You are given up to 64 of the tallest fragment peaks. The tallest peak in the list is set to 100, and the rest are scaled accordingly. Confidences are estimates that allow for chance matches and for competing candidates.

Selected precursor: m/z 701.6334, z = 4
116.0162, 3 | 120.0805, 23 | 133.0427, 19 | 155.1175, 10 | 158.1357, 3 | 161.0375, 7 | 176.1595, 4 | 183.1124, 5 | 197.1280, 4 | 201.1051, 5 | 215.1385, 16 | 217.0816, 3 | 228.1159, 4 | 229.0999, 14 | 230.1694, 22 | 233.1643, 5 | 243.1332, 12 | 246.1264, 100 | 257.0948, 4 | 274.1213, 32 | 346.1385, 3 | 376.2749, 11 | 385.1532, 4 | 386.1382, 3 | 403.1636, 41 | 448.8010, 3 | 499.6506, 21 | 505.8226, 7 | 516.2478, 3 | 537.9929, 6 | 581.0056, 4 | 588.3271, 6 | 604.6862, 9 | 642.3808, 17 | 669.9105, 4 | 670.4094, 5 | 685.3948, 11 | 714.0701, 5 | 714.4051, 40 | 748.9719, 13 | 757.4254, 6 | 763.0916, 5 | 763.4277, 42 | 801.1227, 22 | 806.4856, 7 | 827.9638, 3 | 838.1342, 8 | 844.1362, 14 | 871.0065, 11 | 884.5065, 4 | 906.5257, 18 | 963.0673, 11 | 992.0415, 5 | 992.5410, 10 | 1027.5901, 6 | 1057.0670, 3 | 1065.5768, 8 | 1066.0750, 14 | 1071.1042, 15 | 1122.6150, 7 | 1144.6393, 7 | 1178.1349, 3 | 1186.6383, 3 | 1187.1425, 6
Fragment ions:
y1 376.2749
y3^2+ 448.8010
y4^2+ 505.8226
y6^2+ 748.9719
y6^3+ 499.6506
y7^2+ 806.4856
y7^3+ 537.9929
y8^2+ 871.0065
y8^3+ 581.0056
y9^2+ 906.5257
y9^3+ 604.6862
y10^2+ 963.0673
y10^3+ 642.3808
y11^2+ 1027.5901
y11^3+ 685.3948
y12^2+ 1071.1042
y12^3+ 714.4051
y13^2+ 1144.6393
y13^3+ 763.4277
y14^3+ 801.1227
y15^3+ 844.1362
b2 274.1213
b3 403.1636
b4 516.2478
b3-18 385.1532
a1 133.0427
a2 246.1264
internal-LE-28 215.1385
internal-SE 217.0816
internal-LE 243.1332
imm(F) 120.0805
whole tag 230.1694
Assignment: C[Carbamidomethyl]LELFSELAEDK[TMT6plex]ENYK[TMT6plex]K[TMT6plex], very high
Intensity explained: 76%
Cleavages seen: 13 of 16
From protein: Heat shock protein HSP 90-beta (Hsp90ab1, P11499)
Precursor neutral mass: 2802.504 Da

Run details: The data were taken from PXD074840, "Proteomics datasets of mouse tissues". Source species: Mus musculus. Experimental condition: strain: C57BL/6N; sex: male and female mixed in TMT set. For digestion, trypsin was used. The mass spectrometer used was Orbitrap Exploris 240, with HCD as the fragmentation method.